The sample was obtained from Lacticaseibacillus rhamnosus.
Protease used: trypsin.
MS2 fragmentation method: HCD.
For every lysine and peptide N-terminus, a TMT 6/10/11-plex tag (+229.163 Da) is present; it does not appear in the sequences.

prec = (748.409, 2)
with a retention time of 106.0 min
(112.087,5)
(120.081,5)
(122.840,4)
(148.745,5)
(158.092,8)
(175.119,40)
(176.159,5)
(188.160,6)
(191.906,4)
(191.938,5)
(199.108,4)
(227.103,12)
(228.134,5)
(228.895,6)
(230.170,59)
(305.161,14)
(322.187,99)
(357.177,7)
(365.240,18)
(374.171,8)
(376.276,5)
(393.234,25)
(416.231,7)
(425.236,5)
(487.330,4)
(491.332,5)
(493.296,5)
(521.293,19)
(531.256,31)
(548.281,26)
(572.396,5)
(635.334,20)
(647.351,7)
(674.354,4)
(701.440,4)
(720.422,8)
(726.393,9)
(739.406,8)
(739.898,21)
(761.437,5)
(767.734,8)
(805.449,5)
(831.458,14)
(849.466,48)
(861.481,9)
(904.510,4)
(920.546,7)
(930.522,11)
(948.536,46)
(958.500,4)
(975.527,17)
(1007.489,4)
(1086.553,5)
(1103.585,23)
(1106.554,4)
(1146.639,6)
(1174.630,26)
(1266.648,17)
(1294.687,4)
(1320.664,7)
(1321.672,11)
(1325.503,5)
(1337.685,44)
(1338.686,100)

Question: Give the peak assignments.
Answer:
y1: 175.12
y2: 322.19
y4: 548.28
y5: 647.35
y7: 861.48
y8: 975.53
y9: 1103.59
b1: 393.23
b2: 521.29
b3: 635.33
b5: 849.47
b6: 948.54
b8: 1174.63
y1-NH3: 158.09
y2-NH3: 305.16
y4-NH3: 531.26
y8-NH3: 958.50
y9-NH3: 1086.55
b5-H2O: 831.46
b6-H2O: 930.52
a1: 365.24
a2: 493.30
a6: 920.55
a8: 1146.64
precursor-H2O 2+: 739.41
precursor-NH3 2+: 739.90
int PE-CO: 199.11
int PE: 227.10
int NL: 228.13
int PEF: 374.17
Imm-R-NH3: 112.09
Imm-F: 120.08
whole tag: 230.17

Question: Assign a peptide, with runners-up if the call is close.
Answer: YQNLTVPEFR [0.99]